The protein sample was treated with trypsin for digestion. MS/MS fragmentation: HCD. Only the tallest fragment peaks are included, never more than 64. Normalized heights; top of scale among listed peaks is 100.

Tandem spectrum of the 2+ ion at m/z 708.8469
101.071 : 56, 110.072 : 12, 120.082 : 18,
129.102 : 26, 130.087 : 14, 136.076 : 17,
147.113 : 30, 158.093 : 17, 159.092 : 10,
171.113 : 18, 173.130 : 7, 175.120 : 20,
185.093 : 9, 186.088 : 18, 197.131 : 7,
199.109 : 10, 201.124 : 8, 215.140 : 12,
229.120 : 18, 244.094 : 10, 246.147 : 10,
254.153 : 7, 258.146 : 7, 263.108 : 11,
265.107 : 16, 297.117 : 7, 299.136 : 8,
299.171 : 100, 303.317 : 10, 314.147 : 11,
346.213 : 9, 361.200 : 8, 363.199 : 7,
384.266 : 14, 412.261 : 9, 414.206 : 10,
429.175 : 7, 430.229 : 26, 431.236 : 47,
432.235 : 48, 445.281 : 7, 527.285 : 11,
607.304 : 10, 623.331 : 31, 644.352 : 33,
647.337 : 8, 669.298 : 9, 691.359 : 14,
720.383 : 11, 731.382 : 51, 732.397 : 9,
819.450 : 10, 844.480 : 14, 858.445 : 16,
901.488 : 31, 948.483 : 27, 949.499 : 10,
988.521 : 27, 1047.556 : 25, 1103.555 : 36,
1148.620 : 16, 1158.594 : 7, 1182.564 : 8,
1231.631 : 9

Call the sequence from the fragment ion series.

Given a precursor m/z of 708.8469 and a charge of 2+, the neutral mass equals 1415.679 Da.

y series, read from the C-terminus, beginning at water plus a proton (19.018):
y1 175.120: +156.102 = R
y2 361.200: +186.080 = W
y? 644.352: +283.152 = possibly P + W
y? 731.382: +87.030 = S
y? 844.480: +113.098 = L/I
y? 901.488: +57.008 = G
y? 988.521: +87.033 = S
y? 1103.555: +115.034 = D
y? 1231.631: +128.076 = Q
From the last y ion to the whole peptide (MH+): 185.06 = a stretch of undetermined residues

b series read N-terminus first; origin at a proton (1.007):
b2 186.088: +185.081 = possibly A + N, or G + Q
b3 314.147: +128.059 = Q
b4 429.175: +115.028 = D

Putting the steps together: [185.081 Da]QDSGLS[283.152 Da]WR. This is not a full sequence. Mass does not tell L from I, so L stands for either.

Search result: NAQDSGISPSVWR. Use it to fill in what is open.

185.081: NA, 185.080 by calculation
283.152: PSV, 283.153 by calculation
Peptide mass: 1415.679 Da (calculated).

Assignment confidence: high
Ion assignments:
mz,ion
175.120,y1
361.200,y2
644.352,y5
731.382,y6
844.480,y7
901.488,y8
988.521,y9
1103.555,y10
1231.631,y11
186.088,b2
314.147,b3
429.175,b4
607.304,y11-H2O++
297.117,b3-NH3
669.298,b7-NH3
158.093,a2
258.146,internal SGI
101.071,immonium Q
159.092,immonium W